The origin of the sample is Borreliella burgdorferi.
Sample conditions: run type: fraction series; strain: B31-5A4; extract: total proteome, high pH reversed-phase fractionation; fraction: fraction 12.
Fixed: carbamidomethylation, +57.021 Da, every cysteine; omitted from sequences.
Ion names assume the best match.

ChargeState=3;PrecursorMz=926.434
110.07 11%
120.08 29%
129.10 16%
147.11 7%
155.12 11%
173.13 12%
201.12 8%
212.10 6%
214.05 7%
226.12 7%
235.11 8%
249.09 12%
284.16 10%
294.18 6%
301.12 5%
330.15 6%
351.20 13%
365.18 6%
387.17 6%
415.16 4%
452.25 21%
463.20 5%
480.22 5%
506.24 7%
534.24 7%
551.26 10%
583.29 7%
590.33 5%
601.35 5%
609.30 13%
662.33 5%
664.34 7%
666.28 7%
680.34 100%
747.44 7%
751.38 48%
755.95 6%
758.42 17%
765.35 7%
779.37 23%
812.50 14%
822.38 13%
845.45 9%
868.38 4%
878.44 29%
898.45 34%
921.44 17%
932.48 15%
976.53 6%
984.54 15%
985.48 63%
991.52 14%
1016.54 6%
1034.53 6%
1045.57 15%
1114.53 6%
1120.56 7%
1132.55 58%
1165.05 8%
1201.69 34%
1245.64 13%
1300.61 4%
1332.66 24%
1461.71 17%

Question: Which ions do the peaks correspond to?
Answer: immonium F 120.08, y1-H2O 129.10, y1 147.11, a2 173.13, b2 201.12, internal-FS 235.11, internal-TM(+15.99) 249.09, b3-H2O 284.16, y2 294.18, internal-PMT 330.15, y3 351.20, internal-PMTG 387.17, y4 452.25, internal-PMTGF 534.24, y5 583.29, y6-H2O 662.33, y6 680.34, y7 751.38, y8 898.45, y9 985.48, y19^2+ 1114.53, y10 1132.55, y20^2+ 1165.05, y11 1245.64, y12 1332.66, y13 1461.71

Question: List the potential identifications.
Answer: ISTM(+15.99)TDFDFNKESLFSFAPMTGFK
Conf.: 99%
Not ruled out: none found